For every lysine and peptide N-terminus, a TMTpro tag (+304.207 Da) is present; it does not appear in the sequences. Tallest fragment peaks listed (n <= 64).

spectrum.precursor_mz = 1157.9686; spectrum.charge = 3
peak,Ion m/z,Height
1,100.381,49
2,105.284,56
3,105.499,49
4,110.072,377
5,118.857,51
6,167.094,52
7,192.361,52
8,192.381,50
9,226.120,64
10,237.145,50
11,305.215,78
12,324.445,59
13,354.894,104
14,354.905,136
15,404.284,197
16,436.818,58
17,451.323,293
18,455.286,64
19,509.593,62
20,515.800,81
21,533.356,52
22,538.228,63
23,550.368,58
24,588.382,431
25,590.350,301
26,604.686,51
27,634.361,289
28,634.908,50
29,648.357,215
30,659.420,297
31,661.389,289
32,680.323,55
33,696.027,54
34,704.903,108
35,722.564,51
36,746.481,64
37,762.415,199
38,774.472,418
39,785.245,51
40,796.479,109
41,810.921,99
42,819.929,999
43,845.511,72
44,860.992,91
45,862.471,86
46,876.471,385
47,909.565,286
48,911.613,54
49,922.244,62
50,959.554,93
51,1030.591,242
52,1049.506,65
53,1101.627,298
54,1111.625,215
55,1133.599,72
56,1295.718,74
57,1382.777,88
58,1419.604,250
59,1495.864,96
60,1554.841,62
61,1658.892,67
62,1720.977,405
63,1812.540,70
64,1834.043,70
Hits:
  VADALANAAGHLDDLPGALSALSDLHAHK 0.90
Mods: only the fixed ones; Chemical formula: C140[13C]14H249N39[15N]4O47; Error: +2.1 ppm; Explained intensity: 73%; Cleavages seen: 21 of 28; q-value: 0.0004; Measured neutral mass: 3470.884 Da
Interpreted peaks: 110.07 imm(H), 226.12 int PGA, 305.22 whole tag, 404.28 b1, 451.32 y1, 455.29 y5(2+), 588.38 y2, 590.35 b3, 648.36 b11(2+), 659.42 y3, 661.39 b4, 704.90 b12(2+), 746.48 a5, 762.42 b13(2+), 774.47 b5, 796.48 y4, 810.92 b14-H2O(2+), 819.93 b14(2+), 845.51 b6, 860.99 y14(2+), 876.47 b15(2+), 909.57 y5, 959.55 b7, 1030.59 b8, 1101.63 b9, 1111.63 y7, 1295.72 b11, 1382.78 y10, 1495.86 y11, 1720.98 y14

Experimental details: Source organism: Mus musculus. Digestion was done with trypsin. The instrument was Q Exactive HF, and the fragmentation method was HCD.